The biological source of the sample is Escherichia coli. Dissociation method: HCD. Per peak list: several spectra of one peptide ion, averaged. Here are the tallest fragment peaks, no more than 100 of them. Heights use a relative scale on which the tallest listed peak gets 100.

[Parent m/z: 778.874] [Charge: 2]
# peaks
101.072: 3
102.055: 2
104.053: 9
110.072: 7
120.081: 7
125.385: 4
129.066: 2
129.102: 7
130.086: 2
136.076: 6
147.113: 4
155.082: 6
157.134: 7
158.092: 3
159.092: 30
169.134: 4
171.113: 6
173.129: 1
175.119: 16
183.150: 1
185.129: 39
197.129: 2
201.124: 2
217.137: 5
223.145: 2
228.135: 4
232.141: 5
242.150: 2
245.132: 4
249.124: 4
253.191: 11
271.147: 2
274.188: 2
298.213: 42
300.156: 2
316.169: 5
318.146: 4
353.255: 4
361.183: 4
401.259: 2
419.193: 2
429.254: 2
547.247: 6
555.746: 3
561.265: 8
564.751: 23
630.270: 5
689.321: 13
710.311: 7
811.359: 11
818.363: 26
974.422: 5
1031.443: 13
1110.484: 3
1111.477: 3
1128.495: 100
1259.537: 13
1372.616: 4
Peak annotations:
mz,ion
175.119,y1 +R
232.141,y2 +G
361.183,y3 +E
547.247,y5 +GE
710.311,y6 +Y
811.359,y7 +T
974.422,y8 +Y
1031.443,y9 +G
1128.495,y10 +P
564.751,y10++
1259.537,y11 +M
630.270,y11++
1372.616,y12 +I
185.129,b2 +IA
298.213,b3 +I
429.254,b4 +M
158.092,y1-NH3
1110.484,y10-H2O
1111.477,y10-NH3
555.746,y10-H2O++
157.134,a2
401.259,a4
155.082,int(PG)
217.137,int(IM-CO)
245.132,int(IM)
316.169,int(AIM)
318.146,int(PGY)
419.193,int(PGYT)
102.055,imm E
104.053,imm M
136.076,imm Y
Suggested sequence: IAIMPGYTYGEEGR (prob. 99%)
Modifications: none
Chemical formula: C69H105N17O22S
Monoisotopic mass: 1555.7341 Da
Matched intensity: 69%
Residues whose order the peaks leave open: I1-A2, G10-E11